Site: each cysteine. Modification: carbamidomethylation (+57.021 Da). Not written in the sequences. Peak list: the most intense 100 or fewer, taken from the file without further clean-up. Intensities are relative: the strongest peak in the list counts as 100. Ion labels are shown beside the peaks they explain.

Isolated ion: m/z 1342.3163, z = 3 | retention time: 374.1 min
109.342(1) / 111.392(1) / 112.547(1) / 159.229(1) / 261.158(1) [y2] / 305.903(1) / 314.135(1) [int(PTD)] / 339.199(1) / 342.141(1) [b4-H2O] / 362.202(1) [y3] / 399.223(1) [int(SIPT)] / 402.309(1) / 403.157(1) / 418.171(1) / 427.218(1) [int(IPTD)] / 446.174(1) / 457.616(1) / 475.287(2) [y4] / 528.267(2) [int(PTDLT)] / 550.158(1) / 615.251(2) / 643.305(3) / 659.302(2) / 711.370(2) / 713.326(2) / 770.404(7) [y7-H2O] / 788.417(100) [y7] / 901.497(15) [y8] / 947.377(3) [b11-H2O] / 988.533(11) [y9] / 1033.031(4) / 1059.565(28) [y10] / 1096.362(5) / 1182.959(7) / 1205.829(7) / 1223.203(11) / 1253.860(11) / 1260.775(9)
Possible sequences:
  NSSASGESTGSLTLSQNDLTAALECVGESVASIPTDLTNK (possible)
Observed mass: 4023.927 Da

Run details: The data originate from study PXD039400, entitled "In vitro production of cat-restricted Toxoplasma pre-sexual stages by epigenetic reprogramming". The study covers Homo sapiens and Toxoplasma gondii RH. Proteolysis was carried out with trypsin. Spectrometer: Q Exactive HF.